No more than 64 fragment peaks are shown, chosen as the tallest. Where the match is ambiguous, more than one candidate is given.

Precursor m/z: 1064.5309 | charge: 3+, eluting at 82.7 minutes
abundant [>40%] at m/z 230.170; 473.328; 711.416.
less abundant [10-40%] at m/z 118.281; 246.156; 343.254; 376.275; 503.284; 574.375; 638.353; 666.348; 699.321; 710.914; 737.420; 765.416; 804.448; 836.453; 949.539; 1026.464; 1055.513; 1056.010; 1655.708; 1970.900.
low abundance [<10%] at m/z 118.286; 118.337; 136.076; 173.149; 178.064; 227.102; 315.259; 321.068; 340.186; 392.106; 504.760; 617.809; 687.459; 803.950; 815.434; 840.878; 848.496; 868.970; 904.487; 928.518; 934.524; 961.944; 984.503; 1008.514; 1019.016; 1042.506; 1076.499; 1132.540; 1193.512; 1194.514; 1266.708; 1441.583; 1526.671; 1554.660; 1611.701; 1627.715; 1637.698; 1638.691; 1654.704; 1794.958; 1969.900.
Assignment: [+229.1629]-SFC[+57.0215]ERFPEDGPELEEVLIQLAAADAR [0.90]
Mods: a TMT 6/10/11-plex tag on the N-terminus and carbamidomethylation on C3
Precursor error: -3.1 ppm
Explained intensity: 17%
Bonds covered: 7 of 25
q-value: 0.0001
Source protein: Dipeptidyl peptidase 3 (Dpp3, Q99KK7)
Protein's organism: Mus musculus
Precursor neutral mass: 3190.571 Da
Fragment matches: 230.17 cleaved tag; 246.16 y2+; 699.32 b9++; 815.43 y8+; 840.88 b12++; 928.52 y9+; 961.94 b14++; 1026.46 b15++; 1132.54 b17++; 1794.96 y17+

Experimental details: The biological material was derived from Mus musculus. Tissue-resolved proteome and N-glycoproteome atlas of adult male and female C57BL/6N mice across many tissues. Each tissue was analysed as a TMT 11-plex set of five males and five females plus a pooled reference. Conditions of this sample: strain: C57BL/6N; sex: male and female mixed in TMT set. Peptides were produced with trypsin as the protease. Instrument: Orbitrap Exploris 240, HCD.